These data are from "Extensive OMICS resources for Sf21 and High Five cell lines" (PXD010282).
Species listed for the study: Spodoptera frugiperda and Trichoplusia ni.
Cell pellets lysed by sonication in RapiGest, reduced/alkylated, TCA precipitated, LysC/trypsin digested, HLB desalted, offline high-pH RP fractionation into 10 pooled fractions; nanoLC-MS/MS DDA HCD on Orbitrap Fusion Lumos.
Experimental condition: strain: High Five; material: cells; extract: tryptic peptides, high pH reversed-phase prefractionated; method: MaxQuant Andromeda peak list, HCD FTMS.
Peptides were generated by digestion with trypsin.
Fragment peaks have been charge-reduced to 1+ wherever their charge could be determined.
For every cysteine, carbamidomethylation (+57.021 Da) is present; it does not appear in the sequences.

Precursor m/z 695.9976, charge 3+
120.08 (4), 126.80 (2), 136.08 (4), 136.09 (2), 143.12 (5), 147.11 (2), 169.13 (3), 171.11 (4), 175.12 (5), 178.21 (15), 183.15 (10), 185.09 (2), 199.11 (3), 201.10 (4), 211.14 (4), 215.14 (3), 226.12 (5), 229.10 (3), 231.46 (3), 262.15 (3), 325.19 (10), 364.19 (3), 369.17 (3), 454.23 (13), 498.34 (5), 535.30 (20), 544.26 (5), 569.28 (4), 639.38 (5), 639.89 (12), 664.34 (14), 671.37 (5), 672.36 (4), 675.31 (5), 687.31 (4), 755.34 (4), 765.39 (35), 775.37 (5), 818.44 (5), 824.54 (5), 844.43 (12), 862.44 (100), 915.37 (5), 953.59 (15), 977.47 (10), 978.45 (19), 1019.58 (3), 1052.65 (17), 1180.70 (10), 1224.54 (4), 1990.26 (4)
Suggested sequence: M[Oxidation]PIWMYGTLDPTEVNFR
Certainty: low
Other candidates: MPIWM[Oxidation]YGTLDPTEVNFR (low)
Taxon: Trichoplusia ni | Observed mass: 2084.971 Da
Peak assignments for the first candidate:
175.12: y1
535.30: y4
664.34: y5
765.39: y6
862.44: y7
977.47: y8
544.26: b4
675.31: b5
1224.54: b10
844.43: y7-H2O
171.11: internal PT-CO
183.15: internal PI-CO
199.11: internal PT
211.14: internal PI
215.14: internal TL
120.08: immonium F
136.08: immonium Y